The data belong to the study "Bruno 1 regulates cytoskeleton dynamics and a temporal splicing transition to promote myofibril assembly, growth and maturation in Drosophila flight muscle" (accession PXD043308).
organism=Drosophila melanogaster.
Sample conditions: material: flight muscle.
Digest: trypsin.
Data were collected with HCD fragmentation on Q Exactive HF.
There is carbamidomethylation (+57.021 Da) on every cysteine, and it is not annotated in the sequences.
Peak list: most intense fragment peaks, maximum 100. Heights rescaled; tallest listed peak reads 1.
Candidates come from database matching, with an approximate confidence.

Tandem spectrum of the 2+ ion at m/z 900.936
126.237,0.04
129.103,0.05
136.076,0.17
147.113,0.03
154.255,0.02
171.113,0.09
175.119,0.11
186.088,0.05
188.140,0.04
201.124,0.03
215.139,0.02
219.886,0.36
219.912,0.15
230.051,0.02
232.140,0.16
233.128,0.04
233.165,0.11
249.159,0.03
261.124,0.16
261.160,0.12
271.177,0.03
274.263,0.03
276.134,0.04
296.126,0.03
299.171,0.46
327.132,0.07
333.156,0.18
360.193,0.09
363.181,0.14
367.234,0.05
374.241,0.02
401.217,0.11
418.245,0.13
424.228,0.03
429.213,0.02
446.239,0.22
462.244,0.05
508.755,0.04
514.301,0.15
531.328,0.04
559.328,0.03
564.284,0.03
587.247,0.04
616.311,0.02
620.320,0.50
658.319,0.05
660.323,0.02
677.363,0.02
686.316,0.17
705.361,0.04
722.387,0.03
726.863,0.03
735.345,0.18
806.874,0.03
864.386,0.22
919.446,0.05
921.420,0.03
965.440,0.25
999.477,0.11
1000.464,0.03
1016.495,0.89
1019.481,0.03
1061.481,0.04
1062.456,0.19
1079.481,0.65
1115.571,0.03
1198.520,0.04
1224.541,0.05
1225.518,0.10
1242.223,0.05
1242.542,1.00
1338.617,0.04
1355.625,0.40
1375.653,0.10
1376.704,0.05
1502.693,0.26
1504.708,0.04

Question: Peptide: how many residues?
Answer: 16 residues long.

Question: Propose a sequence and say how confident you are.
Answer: {"LGQFLYNTEDGTVMGR": 0.99}

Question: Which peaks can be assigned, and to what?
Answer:
y1: 175.119
y2: 232.140
y3: 363.181
y6: 620.320
y7: 735.345
y8: 864.386
y9: 965.440
y10: 1079.481
y11: 1242.542
y12: 1355.625
y13: 1502.693
b2: 171.113
b3: 299.171
b4: 446.239
b5: 559.328
b6: 722.387
y10-NH3: 1062.456
y11-H2O: 1224.541
y11-NH3: 1225.518
y14-H2O²⁺: 806.874
b4-NH3: 429.213
b6-NH3: 705.361
a3: 271.177
a4: 418.245
a5: 531.328
int. GQ: 186.088
int. TV: 201.124
int. FL-CO: 233.165
int. FL: 261.160
int. QF: 276.134
int. GQF: 333.156
Y immonium: 136.076

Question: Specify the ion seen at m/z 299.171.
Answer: The ion at m/z 299.171 is b3, corresponding to the first 3 residues (LGQ), charge 1+.

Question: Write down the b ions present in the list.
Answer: b2, b3, b4, b5 and b6.